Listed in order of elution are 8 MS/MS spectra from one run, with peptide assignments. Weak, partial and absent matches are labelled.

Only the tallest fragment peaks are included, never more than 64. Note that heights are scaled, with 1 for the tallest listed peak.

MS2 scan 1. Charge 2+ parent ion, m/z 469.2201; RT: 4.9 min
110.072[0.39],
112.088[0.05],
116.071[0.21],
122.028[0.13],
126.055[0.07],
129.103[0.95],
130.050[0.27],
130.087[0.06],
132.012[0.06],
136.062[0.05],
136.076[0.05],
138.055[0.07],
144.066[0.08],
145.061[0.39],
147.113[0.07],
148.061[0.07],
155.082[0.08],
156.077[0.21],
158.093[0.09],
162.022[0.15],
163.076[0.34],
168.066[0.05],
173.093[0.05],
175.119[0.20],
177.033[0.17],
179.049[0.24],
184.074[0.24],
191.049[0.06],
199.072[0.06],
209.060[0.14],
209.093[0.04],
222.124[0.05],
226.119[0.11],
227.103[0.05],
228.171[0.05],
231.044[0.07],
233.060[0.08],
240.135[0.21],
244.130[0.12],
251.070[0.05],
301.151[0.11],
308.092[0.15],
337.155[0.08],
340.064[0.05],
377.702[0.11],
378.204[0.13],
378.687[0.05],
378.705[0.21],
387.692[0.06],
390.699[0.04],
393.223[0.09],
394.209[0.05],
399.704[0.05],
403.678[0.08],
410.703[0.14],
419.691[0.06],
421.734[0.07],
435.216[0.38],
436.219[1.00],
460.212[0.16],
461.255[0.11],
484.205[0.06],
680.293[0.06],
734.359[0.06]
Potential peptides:
1) EKEDVKSC (confidence 95%)
Formula: C37H64N10O16S | Theoretical neutral mass: 936.4222 Da | Precursor mass error: +3.6 ppm | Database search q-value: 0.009 | Organism: Mus musculus | Order not shown by the fragments: E1-K2, E3-D4
Ion assignments:
m/z 122.028: y1
m/z 209.060: y2
m/z 337.155: y3
m/z 436.219: y4
m/z 680.293: y6
m/z 191.049: y2-18
m/z 240.135: b2-18
m/z 484.205: b4-18
m/z 399.704: b7-18^2+
m/z 460.212: prec-18^2+

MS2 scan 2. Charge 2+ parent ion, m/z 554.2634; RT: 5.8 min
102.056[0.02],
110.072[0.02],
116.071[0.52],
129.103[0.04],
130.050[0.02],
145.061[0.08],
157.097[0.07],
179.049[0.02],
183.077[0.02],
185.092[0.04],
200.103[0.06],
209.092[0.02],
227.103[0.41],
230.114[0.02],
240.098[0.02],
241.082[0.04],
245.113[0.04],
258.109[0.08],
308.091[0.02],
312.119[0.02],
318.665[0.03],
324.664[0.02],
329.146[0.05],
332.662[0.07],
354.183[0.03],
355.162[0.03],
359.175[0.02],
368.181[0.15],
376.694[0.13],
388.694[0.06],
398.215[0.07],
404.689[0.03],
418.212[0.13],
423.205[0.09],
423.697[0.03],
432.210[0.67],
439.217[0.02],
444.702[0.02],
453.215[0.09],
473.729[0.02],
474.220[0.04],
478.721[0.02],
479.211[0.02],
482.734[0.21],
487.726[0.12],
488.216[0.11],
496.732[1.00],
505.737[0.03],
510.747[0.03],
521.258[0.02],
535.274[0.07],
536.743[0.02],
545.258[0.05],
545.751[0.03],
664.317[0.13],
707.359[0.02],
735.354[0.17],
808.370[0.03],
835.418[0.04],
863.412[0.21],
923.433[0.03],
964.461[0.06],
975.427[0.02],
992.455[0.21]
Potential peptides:
1) SPGRHEAQEP (confidence 98%)
Formula: C45H70N16O17 | Theoretical neutral mass: 1106.5105 Da | Precursor mass error: +1.6 ppm | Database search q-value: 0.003 | Order not shown by the fragments: G3-R4
Ion assignments:
m/z 116.071: y1
m/z 245.113: y2
m/z 923.433: y8
m/z 510.747: y9^2+
m/z 185.092: b2
m/z 398.215: b4
m/z 535.274: b5
m/z 664.317: b6
m/z 332.662: b6^2+
m/z 735.354: b7
m/z 368.181: b7^2+
m/z 863.412: b8
m/z 432.210: b8^2+
m/z 992.455: b9
m/z 496.732: b9^2+
m/z 227.103: y2-18
m/z 355.162: y3-18
m/z 453.215: y8-18^2+
m/z 359.175: b7-18^2+
m/z 423.205: b8-18^2+
m/z 423.697: b8-17^2+
m/z 975.427: b9-17
m/z 487.726: b9-18^2+
m/z 488.216: b9-17^2+
m/z 157.097: a2
m/z 707.359: a7
m/z 835.418: a8
m/z 964.461: a9
m/z 545.258: prec-18^2+
m/z 545.751: prec-17^2+
m/z 200.103: internal AQ
m/z 230.114: internal QE-28
m/z 240.098: internal QE-18
m/z 258.109: internal QE
m/z 329.146: internal EAQ
m/z 102.056: imm E
m/z 110.072: imm H

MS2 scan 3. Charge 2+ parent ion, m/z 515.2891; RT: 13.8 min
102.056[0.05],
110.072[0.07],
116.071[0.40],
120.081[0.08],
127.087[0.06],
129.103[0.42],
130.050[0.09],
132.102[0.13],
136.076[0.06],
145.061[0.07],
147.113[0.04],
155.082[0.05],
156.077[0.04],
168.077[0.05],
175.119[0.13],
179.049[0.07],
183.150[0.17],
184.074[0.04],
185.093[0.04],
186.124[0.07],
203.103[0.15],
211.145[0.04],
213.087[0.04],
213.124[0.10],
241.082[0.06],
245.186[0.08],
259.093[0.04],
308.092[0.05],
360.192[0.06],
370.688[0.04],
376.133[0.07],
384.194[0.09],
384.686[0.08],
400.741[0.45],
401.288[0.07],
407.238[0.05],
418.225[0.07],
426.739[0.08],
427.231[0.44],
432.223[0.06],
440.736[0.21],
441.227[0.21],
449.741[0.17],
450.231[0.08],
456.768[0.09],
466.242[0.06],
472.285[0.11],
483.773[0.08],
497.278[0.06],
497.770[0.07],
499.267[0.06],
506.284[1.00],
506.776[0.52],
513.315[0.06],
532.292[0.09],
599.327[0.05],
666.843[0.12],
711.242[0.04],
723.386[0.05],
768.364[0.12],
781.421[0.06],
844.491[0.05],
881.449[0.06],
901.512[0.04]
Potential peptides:
1) QGQLSRDIL (confidence 50%)
Ion assignments:
m/z 132.102: y1
m/z 245.186: y2
m/z 844.491: y7
m/z 901.512: y8
m/z 427.231: b4
m/z 449.741: b8^2+
m/z 168.077: b2-18
m/z 768.364: b7-17
m/z 384.194: b7-18^2+
m/z 384.686: b7-17^2+
m/z 881.449: b8-17
m/z 440.736: b8-18^2+
m/z 441.227: b8-17^2+
m/z 506.284: prec-18^2+
m/z 506.776: prec-17^2+

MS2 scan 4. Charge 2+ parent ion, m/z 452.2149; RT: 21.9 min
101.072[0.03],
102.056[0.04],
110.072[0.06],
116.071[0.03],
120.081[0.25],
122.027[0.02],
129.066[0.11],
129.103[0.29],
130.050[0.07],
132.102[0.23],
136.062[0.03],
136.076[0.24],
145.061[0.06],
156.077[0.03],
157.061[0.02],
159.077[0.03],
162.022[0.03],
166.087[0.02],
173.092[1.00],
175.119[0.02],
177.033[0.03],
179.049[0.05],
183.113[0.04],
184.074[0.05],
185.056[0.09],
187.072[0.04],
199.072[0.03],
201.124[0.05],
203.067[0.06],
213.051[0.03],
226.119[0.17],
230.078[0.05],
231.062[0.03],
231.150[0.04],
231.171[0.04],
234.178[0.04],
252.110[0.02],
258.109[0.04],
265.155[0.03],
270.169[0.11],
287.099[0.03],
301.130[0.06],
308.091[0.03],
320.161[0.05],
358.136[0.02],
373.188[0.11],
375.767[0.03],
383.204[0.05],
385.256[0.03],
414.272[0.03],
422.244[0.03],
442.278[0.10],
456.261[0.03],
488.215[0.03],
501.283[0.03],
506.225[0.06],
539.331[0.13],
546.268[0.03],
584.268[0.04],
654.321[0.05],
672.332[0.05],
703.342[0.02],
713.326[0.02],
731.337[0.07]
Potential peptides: no confident match

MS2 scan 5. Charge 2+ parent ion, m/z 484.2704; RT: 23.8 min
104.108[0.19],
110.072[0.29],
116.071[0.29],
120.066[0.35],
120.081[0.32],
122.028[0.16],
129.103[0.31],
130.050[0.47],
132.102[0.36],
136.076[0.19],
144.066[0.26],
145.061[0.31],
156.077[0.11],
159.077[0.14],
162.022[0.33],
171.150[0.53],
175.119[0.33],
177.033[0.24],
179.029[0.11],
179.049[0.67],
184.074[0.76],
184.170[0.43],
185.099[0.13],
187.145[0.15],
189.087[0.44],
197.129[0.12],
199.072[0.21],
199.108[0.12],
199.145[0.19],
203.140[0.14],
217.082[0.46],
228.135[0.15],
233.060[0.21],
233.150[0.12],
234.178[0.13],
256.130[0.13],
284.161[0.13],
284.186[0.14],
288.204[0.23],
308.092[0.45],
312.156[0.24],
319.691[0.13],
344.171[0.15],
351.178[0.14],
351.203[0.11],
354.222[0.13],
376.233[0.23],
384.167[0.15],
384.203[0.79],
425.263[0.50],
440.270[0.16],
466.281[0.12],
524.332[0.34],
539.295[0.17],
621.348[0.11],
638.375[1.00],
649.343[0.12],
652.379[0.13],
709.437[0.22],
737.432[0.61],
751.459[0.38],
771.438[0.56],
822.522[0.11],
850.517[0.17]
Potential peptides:
1) DTINVHLR (confidence 98%)
Formula: C41H70N14O13 | Theoretical neutral mass: 966.5247 Da | Precursor mass error: +1.6 ppm | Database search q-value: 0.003 | Organism: Mus musculus | Order not shown by the fragments: D1-T2
Ion assignments:
m/z 175.119: y1
m/z 288.204: y2
m/z 425.263: y3
m/z 524.332: y4
m/z 638.375: y5
m/z 319.691: y5^2+
m/z 751.459: y6
m/z 376.233: y6^2+
m/z 217.082: b2
m/z 621.348: y5-17
m/z 199.072: b2-18
m/z 312.156: b3-18
m/z 189.087: a2
m/z 351.178: internal NVH
m/z 110.072: imm H

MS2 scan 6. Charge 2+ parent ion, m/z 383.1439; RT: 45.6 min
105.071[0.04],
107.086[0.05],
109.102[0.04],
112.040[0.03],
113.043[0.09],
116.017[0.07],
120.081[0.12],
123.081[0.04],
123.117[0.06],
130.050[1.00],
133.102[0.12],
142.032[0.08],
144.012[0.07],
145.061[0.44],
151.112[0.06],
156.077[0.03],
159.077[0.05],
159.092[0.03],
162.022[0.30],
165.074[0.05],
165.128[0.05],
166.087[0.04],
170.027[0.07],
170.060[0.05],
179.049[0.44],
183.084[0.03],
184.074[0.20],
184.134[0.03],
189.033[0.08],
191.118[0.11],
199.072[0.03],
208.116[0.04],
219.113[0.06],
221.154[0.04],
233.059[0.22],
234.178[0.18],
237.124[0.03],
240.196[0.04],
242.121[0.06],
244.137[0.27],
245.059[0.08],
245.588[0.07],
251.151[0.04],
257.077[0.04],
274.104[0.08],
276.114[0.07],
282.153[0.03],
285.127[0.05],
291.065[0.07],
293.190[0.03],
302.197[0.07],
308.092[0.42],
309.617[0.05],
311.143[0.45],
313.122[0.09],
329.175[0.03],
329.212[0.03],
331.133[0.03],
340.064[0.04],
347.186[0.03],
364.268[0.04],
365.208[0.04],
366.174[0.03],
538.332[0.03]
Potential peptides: no reliable match

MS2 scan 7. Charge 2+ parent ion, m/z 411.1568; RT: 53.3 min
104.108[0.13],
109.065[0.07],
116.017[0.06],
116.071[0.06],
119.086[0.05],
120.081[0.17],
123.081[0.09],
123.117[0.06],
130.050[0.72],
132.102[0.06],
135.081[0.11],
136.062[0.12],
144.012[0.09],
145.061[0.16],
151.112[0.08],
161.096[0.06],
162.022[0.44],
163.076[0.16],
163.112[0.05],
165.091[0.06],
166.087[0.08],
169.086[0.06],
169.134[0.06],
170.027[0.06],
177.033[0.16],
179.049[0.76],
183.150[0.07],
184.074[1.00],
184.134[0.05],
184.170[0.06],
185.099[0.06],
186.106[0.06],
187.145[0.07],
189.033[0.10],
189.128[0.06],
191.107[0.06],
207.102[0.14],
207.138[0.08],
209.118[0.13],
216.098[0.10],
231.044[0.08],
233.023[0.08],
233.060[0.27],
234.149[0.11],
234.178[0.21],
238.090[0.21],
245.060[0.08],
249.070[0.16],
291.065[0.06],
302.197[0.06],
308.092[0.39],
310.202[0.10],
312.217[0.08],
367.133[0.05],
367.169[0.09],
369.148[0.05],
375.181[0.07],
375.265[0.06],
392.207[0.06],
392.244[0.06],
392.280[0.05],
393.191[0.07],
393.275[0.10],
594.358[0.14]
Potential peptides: no confident match

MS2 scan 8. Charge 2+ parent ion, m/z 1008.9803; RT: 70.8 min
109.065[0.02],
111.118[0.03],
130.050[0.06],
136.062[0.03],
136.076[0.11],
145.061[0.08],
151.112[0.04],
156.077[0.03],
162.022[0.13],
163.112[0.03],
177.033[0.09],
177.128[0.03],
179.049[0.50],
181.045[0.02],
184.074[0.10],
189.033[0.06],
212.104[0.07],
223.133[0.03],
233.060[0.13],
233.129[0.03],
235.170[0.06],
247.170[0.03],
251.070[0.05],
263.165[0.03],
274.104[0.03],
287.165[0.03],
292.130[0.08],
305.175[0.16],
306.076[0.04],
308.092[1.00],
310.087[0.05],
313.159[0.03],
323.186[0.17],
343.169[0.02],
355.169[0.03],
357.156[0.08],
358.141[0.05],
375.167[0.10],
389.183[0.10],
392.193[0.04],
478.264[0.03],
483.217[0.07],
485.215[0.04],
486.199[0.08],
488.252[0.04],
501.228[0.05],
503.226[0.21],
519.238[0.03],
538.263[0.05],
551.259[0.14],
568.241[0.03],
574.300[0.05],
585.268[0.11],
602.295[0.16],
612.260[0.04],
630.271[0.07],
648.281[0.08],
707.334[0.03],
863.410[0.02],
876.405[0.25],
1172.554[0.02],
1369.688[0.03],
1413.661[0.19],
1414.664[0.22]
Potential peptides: unidentified

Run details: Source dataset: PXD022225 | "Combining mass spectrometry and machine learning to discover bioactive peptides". Sampled organism(s): Mus musculus. Was there a digestion step? No, the peptides were measured without protease treatment. Fragmentation was carried out by HCD.